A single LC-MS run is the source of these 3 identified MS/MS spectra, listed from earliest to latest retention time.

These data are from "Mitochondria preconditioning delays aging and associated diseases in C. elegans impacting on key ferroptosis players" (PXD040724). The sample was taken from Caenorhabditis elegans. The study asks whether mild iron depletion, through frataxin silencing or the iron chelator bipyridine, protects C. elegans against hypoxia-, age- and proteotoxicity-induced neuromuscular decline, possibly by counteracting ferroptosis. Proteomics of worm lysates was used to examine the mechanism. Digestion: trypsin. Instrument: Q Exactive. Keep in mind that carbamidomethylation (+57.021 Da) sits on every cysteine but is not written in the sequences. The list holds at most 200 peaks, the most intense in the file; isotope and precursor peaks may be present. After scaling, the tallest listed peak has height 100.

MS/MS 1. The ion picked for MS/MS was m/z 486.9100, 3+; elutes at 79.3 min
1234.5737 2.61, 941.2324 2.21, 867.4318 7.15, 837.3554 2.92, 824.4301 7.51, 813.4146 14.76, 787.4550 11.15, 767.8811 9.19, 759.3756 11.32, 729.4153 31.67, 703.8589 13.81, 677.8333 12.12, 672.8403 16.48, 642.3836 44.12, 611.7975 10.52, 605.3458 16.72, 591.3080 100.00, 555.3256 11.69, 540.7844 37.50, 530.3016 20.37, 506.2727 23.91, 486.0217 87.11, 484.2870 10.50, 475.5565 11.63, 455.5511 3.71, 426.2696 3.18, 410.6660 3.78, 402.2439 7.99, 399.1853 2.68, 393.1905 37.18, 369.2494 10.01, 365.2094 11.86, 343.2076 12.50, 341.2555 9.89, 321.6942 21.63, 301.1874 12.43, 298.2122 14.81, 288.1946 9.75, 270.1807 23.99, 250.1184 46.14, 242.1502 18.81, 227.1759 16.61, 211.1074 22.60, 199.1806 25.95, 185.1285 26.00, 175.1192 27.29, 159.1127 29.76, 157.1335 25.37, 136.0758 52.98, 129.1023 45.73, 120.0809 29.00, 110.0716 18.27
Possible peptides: {"NYTGRFDVISMR": 0.99}
Matched intensity: 37%
Measured neutral mass: 1457.708 Da
Fragment assignments:
y1+	175.1192
y3+	393.1905
y4+	506.2727
y5+	605.3458
y7+	867.4318
y9++	540.7844
y10++	591.3080
y11++	672.8403
b7-NH3+	837.3554
a2+	250.1184
Imm-F	120.0809
Imm-Y	136.0758

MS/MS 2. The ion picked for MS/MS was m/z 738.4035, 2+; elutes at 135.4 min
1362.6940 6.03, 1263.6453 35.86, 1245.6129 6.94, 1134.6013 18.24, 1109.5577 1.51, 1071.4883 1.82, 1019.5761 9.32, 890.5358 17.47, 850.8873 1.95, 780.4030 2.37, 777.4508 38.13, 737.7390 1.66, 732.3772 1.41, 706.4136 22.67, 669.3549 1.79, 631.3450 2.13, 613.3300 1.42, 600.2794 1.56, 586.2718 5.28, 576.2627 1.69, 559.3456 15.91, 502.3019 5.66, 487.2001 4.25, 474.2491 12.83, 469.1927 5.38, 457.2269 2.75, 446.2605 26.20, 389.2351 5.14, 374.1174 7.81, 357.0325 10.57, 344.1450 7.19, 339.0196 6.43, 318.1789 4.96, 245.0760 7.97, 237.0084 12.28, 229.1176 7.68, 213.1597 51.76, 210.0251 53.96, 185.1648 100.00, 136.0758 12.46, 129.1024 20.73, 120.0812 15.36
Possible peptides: {"IVEDEIAFLGLEK": 0.99}
Matched intensity: 74%
Measured neutral mass: 1474.792 Da
Fragment assignments:
y3+	389.2351
y4+	446.2605
y5+	559.3456
y6+	706.4136
y7+	777.4508
y8+	890.5358
y9+	1019.5761
y10+	1134.6013
y11+	1263.6453
b2+	213.1597
b4+	457.2269
b5+	586.2718
y1-H2O+	129.1024
a2+	185.1648
internal VE	229.1176
internal ED	245.0760
internal FLG	318.1789
internal VED	344.1450
internal EDE	374.1174
internal EDEI	487.2001
Imm-F	120.0812

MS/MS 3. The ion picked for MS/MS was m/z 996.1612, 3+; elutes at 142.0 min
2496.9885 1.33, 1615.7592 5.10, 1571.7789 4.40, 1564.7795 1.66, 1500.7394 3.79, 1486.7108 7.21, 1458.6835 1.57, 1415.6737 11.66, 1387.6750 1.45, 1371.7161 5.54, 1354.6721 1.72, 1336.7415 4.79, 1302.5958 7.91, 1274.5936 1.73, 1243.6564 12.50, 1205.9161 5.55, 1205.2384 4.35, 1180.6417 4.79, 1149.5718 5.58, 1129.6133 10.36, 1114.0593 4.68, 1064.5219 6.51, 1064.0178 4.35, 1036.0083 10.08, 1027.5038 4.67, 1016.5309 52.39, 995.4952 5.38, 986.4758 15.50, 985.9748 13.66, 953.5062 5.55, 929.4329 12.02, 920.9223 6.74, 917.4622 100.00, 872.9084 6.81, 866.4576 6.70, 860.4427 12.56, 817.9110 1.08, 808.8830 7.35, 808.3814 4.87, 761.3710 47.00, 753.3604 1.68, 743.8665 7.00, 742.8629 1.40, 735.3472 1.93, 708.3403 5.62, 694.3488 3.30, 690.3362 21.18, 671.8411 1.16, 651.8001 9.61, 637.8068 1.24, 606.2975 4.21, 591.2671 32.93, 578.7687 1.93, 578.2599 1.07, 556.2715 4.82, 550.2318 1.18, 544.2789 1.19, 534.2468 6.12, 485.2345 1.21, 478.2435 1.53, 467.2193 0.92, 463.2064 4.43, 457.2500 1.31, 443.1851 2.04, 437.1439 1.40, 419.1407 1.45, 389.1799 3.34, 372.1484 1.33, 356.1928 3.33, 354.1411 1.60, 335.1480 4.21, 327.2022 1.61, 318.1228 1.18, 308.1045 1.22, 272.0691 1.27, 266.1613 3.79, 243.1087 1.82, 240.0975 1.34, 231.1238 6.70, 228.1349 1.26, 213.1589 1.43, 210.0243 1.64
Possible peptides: {"KHPDQFIECFIAEQNLVGVAVGAQCR": 0.99}
Matched intensity: 83%
Measured neutral mass: 2985.462 Da
Fragment assignments:
y2+	335.1480
y3+	463.2064
y4+	534.2468
y5+	591.2671
y6+	690.3362
y7+	761.3710
y8+	860.4427
y9+	917.4622
y10+	1016.5309
y11+	1129.6133
y12+	1243.6564
y13+	1371.7161
y14+	1500.7394
y15+	1571.7789
b2+	266.1613
b4+	478.2435
b5+	606.2975
b6+	753.3604
b7+	866.4576
b9++	578.2599
b10+	1302.5958
b10++	651.8001
b11+	1415.6737
b11++	708.3403
b12+	1486.7108
b12++	743.8665
b13+	1615.7592
b13++	808.3814
b15++	929.4329
b16++	985.9748
b18++	1064.0178
y2-NH3+	318.1228
y13-NH3+	1354.6721
b6-H2O+	735.3472
b15-NH3++	920.9223
a10+	1274.5936
a11+	1387.6750
internal LV	213.1589
internal NL	228.1349
internal QN	243.1087
internal CF	308.1045
internal NLV	327.2022
internal EQN-H2O	354.1411
internal QNL	356.1928
internal EQN	372.1484
internal AEQN	443.1851
internal EQNL	485.2345
internal FIEC	550.2318
b13++ M+1	808.8830
b16++ M+1	986.4758
b18++ M+1	1064.5219